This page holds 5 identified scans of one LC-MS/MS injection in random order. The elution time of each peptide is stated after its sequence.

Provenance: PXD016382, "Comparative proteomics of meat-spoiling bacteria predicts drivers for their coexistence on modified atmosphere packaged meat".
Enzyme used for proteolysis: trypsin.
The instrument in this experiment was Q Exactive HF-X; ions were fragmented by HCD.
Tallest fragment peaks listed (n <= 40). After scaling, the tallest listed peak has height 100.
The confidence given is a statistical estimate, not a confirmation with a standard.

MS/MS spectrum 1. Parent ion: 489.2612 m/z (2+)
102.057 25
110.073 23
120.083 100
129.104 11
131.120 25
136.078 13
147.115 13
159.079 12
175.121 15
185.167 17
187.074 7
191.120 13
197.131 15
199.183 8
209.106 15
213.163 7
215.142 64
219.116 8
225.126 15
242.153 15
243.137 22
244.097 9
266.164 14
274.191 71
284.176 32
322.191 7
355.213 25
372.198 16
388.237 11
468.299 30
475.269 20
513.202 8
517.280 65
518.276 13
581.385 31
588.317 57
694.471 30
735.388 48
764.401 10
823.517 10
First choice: ELFAGADVR (confident)
Fragment annotation: 102.057 a1; 120.083 immonium F; 159.079 int AD-CO; 175.121 y1; 187.074 int AD; 191.120 int FA-CO; 215.142 a2; 219.116 int FA; 225.126 b2-H2O; 243.137 b2; 244.097 int GAD; 274.191 y2; 372.198 b3-H2O; 517.280 y5; 588.317 y6; 735.388 y7
RT: 42.4 min

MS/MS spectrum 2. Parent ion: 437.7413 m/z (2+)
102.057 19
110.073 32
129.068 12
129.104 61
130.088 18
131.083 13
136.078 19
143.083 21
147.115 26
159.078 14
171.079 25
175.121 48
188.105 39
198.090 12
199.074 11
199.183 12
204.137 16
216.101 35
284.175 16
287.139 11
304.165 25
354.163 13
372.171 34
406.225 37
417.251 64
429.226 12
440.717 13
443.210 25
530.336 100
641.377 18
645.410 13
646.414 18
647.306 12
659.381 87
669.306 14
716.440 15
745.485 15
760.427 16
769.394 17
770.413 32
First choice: NTELLER (confident)
Fragment annotation: 102.057 immonium E; 175.121 y1; 188.105 a2; 198.090 b2-H2O; 199.074 b2-NH3; 216.101 b2; 287.139 y2-NH3; 304.165 y2; 417.251 y3; 429.226 parent-NH3²⁺; 530.336 y4; 659.381 y5; 760.427 y6
RT: 33.5 min

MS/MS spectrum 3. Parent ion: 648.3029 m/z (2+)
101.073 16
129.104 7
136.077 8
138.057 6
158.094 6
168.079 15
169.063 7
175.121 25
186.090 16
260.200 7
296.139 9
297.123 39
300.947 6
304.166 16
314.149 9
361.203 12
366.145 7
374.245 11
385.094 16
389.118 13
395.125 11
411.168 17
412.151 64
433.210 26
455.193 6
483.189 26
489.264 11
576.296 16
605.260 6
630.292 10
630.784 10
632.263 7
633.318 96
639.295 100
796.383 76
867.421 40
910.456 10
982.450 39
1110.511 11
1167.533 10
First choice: QGQDAYGSQWR (confident)
Fragment annotation: 101.073 a1; 136.077 immonium Y; 158.094 a2; 168.079 b2-H2O; 169.063 b2-NH3; 175.121 y1; 186.090 b2; 296.139 b3-H2O; 297.123 b3-NH3; 314.149 b3; 361.203 y2; 411.168 b4-H2O; 412.151 b4-NH3; 483.189 b5-NH3; 489.264 y3; 576.296 y4; 633.318 y5; 639.295 parent-H2O²⁺; 796.383 y6; 867.421 y7; 982.450 y8; 1110.511 y9; 1167.533 y10
RT: 33.9 min

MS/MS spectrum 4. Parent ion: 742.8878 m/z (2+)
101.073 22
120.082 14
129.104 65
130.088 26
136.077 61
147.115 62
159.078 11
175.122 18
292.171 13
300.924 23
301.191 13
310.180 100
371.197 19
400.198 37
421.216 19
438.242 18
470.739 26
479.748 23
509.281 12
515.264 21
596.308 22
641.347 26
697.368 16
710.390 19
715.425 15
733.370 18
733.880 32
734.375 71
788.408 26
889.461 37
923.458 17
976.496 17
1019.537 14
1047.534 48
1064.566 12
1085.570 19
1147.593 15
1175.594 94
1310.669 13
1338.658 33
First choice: RQDLQFTSAQYK (confident)
Fragment annotation: 101.073 immonium Q; 120.082 immonium F; 129.104 y1-H2O; 130.088 y1-NH3; 136.077 immonium Y; 147.115 y1; 159.078 int SA; 292.171 y2-H2O; 310.180 y2; 400.198 b3; 421.216 y3-NH3; 438.242 y3; 479.748 b8-H2O²⁺; 509.281 y4; 515.264 b9-H2O²⁺; 596.308 y5; 641.347 b5; 697.368 y6; 733.880 parent-H2O²⁺; 734.375 parent-NH3²⁺; 788.408 b6; 889.461 b7; 976.496 b8; 1019.537 a9; 1047.534 b9; 1085.570 y9; 1147.593 a10; 1175.594 b10; 1310.669 a11; 1338.658 b11
RT: 36.2 min

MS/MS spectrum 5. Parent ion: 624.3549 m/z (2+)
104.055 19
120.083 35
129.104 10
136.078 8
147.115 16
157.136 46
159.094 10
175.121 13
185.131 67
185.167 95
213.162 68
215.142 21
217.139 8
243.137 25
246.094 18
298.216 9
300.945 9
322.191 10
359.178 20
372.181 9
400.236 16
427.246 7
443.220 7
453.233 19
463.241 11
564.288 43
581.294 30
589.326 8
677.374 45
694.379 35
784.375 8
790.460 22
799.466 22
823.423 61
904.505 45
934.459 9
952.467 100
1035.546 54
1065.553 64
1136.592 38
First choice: VLMNLITNAMK (confident)
Fragment annotation: 104.055 immonium M; 129.104 y1-H2O; 147.115 y1; 185.167 a2; 213.162 b2; 359.178 int LMN; 463.241 y4; 564.288 y5; 677.374 y6; 790.460 y7; 904.505 y8; 1035.546 y9
Probably co-isolated: IAIEELQMFR (2+), giving 175.121 y1; 185.131 b2; 298.216 b3; 322.191 y2; 453.233 y3; 581.294 y4; 694.379 y5; 823.423 y6; 952.467 y7; 1065.553 y8; 1136.592 y9
RT: 56.9 min